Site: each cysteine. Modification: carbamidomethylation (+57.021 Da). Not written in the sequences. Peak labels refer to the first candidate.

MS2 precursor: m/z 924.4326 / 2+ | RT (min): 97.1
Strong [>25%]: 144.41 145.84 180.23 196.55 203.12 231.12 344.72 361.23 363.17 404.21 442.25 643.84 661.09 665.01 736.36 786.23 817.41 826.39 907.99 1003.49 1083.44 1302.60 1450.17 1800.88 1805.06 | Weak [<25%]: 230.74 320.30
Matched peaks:
404.21: y4
817.41: y8
1003.49: y9
1302.60: y12
231.12: b2
203.12: a2
Potential peptides:
  MVSDINNAWGNLEGAEK	90%
Mods: none | Elemental formula: C78H122N22O28S | Calculated monoisotopic mass: 1846.8520 Da | Mass error: -0.7 ppm | Share of listed intensity explained: 38% | Bonds covered: 5 of 16 | Protein match: Actinin, alpha 1 (ACTN1, A0A671YBY3) | Organism: Sparus aurata | Neutral mass: 1846.851 Da | Stretches of unproven order: M1-V2, S3-I5, N6-A8, G10-E13, G14-K17

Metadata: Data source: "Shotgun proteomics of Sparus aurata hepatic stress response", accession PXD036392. The origin of the sample is Sparus aurata. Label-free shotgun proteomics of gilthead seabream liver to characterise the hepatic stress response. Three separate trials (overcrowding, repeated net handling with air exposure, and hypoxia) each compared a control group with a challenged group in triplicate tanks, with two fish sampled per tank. Proteolysis: trypsin. Which instrument? Q Exactive.